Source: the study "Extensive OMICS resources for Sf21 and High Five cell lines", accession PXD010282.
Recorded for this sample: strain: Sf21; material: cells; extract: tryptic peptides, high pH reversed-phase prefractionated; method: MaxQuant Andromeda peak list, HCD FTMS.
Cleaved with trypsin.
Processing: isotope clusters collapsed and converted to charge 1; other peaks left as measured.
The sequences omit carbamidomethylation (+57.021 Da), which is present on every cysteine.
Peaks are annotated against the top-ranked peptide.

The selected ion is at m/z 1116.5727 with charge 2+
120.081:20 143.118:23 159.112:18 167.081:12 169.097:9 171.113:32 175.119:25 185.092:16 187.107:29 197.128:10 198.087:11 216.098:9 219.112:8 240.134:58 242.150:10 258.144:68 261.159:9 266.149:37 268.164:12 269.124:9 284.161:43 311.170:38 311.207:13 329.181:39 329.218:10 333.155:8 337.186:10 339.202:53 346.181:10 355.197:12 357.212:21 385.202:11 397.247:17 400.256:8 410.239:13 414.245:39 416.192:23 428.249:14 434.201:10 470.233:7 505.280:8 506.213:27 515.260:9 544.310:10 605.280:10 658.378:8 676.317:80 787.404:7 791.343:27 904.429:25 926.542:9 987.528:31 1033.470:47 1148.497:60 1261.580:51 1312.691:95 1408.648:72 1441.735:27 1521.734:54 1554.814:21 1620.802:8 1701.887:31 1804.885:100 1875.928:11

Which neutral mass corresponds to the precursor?
The m/z less the proton mass (1.00728), all multiplied by 2, is 2231.131 Da.

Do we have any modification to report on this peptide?
Negative.

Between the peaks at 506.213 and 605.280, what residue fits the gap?
The gap is 99.067, which matches valine (V), residue mass 99.068.

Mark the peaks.
120.081: immonium F, 143.118: a2, 159.112: internal-VS-CO, 167.081: internal-PS-H2O, 169.097: internal-AP, 171.113: b2, 175.119: y1, 185.092: internal-PS, 187.107: internal-VS, 240.134: b3-H2O, 258.144: b3, 261.159: internal-LF, 266.149: internal-PSV-H2O, 268.164: internal-VAP, 284.161: internal-PSV, 329.218: a4, 339.202: b4-H2O, 346.181: y3, 355.197: internal-SVAP, 357.212: b4, 400.256: a5, 410.239: b5-H2O, 428.249: b5, 506.213: y4, 544.310: internal-PSVLF, 605.280: y5, 676.317: y6, 791.343: y7, 904.429: y8, 1033.470: y9, 1148.497: y10, 1261.580: y11, 1408.648: y12, 1521.734: y13, 1620.802: y14, 1804.885: y16, 1875.928: y17

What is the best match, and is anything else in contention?
AVSVAPSVLFIDEIDAVCGNR
Confidence: 99%

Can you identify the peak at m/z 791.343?
The peak at m/z 791.343 comes from y7, that is, the last 7 residues (DAVCGNR), charge 1+.

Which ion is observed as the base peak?
The signal at m/z 1804.885 corresponds to y16, namely the last 16 residues (PSVLFIDEIDAVCGNR), charge 1+.

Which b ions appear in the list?
b2, b3, b4 and b5.